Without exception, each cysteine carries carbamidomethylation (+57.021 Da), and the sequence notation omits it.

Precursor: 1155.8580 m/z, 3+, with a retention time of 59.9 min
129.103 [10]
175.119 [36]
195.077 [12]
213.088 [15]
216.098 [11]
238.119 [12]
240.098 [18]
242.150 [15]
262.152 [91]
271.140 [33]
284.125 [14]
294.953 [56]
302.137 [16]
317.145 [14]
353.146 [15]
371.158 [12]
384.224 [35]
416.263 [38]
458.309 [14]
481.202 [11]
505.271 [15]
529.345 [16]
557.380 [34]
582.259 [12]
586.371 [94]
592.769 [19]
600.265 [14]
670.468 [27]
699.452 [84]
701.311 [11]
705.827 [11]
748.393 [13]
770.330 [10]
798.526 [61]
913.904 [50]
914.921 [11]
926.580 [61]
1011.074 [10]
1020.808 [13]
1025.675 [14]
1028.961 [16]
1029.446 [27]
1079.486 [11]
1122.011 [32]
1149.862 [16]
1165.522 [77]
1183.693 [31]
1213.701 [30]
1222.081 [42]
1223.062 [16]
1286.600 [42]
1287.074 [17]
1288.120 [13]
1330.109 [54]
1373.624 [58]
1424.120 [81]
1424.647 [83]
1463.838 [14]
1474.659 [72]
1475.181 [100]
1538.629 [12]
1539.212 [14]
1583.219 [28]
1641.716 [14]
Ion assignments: y1 +R 175.119; y2 +S 262.152; y4 +KD 505.271; y6 +KD 748.393; y13^2 705.827; y17^2 913.904; y19^2 +MV 1028.961; y21^2 +SV 1122.011; y23^2 +IS 1222.081; y24^2 +E 1286.600; y25^2 +S 1330.109; y26^2 +S 1373.624; y28^2 +TT 1474.659; b3 +ETA 302.137; b2-18 213.088; b3-18 284.125; b4-18 371.158; b6-18 600.265; b7-18 701.311; parent-17^3 1149.862; internal SQ 216.098; internal SQT 317.145
Assignment: ETASQTTSSEISSVMVGETEASSSSQDKDKDSR isolated at M+1
Certainty: 0.90
Chemical formula: C135H226N40O64S | Cleavages seen: 14 of 32 | Source protein: Serine/threonine-protein phosphatase 4 regulatory subunit 2 (PPP4R2, Q9NY27) | Protein positions: 258-290 | Organism: Homo sapiens | Order not fixed by the main ion series: E1-A3, S4-Q5, I11-S12, S13-V14, M15-V16, G17-E20, A21-D27, K28-D29, K30-D31

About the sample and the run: The sample was taken from Homo sapiens. Enzyme: trypsin. Fragmentation method: HCD.